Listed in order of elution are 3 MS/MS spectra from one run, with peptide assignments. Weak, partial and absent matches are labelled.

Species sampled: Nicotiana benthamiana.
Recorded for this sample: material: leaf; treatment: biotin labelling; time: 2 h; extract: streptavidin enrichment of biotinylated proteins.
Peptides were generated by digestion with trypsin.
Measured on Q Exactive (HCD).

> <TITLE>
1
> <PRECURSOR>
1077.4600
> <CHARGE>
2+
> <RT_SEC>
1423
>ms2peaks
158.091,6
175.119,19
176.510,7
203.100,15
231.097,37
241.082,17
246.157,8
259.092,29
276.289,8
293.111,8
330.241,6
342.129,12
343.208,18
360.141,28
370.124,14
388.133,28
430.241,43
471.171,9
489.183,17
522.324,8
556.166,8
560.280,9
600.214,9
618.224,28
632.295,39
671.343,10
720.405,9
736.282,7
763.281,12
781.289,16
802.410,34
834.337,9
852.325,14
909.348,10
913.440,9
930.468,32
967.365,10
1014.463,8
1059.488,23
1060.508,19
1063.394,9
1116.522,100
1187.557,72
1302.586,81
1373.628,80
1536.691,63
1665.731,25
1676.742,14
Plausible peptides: not identified
Precursor neutral mass: 2152.905 Da

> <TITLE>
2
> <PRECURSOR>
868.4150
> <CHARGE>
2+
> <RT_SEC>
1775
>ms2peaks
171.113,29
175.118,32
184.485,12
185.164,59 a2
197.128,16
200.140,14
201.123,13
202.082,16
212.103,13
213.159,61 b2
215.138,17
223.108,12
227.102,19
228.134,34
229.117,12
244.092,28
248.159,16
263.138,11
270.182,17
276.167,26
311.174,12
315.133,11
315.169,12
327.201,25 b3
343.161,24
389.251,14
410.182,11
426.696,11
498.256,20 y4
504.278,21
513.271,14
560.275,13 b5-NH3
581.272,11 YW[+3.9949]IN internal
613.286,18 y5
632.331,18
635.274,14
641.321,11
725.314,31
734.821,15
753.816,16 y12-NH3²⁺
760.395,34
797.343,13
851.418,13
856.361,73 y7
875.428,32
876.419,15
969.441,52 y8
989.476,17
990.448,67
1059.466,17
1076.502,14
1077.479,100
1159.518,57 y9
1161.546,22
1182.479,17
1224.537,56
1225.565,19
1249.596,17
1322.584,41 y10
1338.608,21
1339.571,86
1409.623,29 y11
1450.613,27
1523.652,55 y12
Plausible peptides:
1. VLNSYW[+3.9949]INEDSTYK (probable, 90%)
Monoisotopic mass: 1734.8101 Da
Error: +3.1 ppm
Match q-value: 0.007
Precursor neutral mass: 1734.815 Da
Residues whose order the peaks leave open: V1-L2, N8-E9, S11-K14

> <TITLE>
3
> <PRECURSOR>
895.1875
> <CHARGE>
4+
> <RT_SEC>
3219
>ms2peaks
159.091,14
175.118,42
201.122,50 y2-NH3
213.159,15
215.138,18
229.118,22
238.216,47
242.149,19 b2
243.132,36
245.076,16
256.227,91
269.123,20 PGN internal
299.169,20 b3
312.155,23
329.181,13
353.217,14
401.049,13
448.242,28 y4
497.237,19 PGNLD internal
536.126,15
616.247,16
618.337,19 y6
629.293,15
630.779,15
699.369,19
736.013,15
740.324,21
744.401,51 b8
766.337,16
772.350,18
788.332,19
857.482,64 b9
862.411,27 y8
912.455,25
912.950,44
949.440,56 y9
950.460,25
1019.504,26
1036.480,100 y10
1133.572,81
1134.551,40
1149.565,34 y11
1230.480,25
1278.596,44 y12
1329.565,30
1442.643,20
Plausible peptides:
1. IQGIGAGFIPGNLDQDVM[+15.9949]DEVIEISSDEAVETAK picked at isotope +1 (possible, 45%)
2. IQGIGAGFIP[+15.9949]GNLDQDVMDEVIEISSDEAVETAK picked at isotope +1 (possible, 40%)
The site of the modification is ambiguous.
Precursor neutral mass: 3576.721 Da (M+1 peak)